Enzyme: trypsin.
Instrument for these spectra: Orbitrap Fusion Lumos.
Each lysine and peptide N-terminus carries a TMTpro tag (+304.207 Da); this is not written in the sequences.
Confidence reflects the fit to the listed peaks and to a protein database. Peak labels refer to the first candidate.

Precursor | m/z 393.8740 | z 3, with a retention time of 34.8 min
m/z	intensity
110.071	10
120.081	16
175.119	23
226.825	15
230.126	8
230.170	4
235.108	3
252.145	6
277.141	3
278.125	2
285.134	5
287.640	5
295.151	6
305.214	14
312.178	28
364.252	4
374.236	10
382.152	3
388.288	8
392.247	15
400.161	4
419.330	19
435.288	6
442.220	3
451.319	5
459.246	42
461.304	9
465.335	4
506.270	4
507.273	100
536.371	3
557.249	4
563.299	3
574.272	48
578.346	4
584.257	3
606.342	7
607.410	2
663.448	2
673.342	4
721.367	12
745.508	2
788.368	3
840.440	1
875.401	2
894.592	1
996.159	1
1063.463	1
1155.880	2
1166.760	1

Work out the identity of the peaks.
175.119 y1 +R; 312.178 y2 +H; 459.246 y3 +F; 230.126 y3++; 574.272 y4 +D; 287.640 y4++; 673.342 y5 +V; 788.368 y6 +D; 392.247 b1 +S; 507.273 b2 +D; 606.342 b3 +V; 721.367 b4 +D; 295.151 y2-NH3; 442.220 y3-NH3; 557.249 y4-NH3; 364.252 a1; 578.346 a3; 285.134 internal FH; 400.161 internal DFH; 110.071 immonium H; 120.081 immonium F; 305.214 whole tag

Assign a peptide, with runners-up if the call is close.
SDVDFHR
Estimated probability: 0.99

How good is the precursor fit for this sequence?
Theoretical m/z 393.8741; mass error -0.3 ppm.